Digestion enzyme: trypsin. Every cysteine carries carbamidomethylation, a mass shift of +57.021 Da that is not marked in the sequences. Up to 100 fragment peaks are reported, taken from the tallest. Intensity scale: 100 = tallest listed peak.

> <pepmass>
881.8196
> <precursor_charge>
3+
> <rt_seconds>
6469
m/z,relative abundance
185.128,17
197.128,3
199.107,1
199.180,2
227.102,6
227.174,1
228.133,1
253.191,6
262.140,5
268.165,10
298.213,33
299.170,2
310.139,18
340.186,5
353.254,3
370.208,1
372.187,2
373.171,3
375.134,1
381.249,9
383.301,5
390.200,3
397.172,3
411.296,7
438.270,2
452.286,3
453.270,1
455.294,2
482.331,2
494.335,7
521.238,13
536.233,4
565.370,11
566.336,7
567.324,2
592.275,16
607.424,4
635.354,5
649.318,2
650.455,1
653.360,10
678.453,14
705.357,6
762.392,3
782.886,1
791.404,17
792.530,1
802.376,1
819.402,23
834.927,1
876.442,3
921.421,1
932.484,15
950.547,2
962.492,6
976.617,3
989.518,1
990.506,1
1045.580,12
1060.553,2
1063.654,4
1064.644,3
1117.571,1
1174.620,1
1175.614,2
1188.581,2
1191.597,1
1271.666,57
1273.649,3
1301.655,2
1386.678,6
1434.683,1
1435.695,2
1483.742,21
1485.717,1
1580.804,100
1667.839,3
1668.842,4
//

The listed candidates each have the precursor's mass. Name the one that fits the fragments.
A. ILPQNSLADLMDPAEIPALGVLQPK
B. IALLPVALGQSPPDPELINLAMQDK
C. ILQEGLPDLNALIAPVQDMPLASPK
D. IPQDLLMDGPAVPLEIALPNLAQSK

Option B.

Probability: 0.99
Fragment ions: y2 (262.140), y3 (390.200), y4 (521.238), y5 (592.275), y6 (705.357), y7 (819.402), y8 (932.484), y9 (1045.580), y10 (1174.620), y11 (1271.666), y12 (1386.678), y13 (1483.742), y14 (1580.804), y15 (1667.839), b2 (185.128), b3 (298.213), b4 (411.296), b6 (607.424), b7 (678.453), b10 (976.617), b11 (1063.654), y3-H2O (372.187), y3-NH3 (373.171), y7-NH3 (802.376), a4 (383.301), int(PV) (197.128), int(PE-CO) (199.107), int(LL-CO) (199.180), int(PE) (227.102), int(LL) (227.174), int(IN) (228.133), int(PVA) (268.165), int(LGQ) (299.170), int(PPD) (310.139), int(PEL) (340.186), int(ALGQ) (370.208), int(MQD) (375.134), int(LPVA) (381.249), int(SPPD) (397.172), int(PVALG) (438.270), int(PELI) (453.270), int(PPDPE) (536.233), int(PPDPEL) (649.318), y10 isotope (1175.614), y15 isotope (1668.842)